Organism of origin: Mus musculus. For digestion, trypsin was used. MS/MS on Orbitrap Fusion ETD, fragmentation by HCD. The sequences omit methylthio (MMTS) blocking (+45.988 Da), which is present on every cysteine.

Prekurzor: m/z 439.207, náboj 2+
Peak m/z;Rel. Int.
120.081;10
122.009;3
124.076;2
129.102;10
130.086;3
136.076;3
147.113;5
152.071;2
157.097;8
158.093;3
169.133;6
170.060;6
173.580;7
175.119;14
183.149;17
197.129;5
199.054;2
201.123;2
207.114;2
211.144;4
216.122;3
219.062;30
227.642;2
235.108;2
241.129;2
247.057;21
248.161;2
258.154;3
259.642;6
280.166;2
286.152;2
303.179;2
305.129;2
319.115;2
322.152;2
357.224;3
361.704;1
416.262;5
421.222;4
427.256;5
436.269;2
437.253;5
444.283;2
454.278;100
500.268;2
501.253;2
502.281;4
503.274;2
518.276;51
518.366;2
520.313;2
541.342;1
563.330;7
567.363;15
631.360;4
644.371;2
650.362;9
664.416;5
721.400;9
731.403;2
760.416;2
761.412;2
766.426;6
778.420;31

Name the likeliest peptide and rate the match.
CPIPVM[Oxidation]R
Conf.: very strong

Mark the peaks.
a1 = 122.009, y1-NH3 = 158.093, y1 = 175.119, a2 = 219.062, y4-CH4SO(2+) = 227.642, b2 = 247.057, y2-CH4SO = 258.154, y4(2+) = 259.642, y2-NH3 = 305.129, y2 = 322.152, y3-CH4SO = 357.224, y3 = 421.222, y4-CH4SO = 454.278, y4-H2O = 500.268, y4-NH3 = 501.253, y4 = 518.276, y5-CH4SO = 567.363, y5 = 631.360, y6-CH4SO = 664.416

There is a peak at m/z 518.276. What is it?
Peak at m/z 518.276, assigned y4: the last 4 residues (PVMR), charge 1+.

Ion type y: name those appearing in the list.
y1, y2, y3, y4 and y5.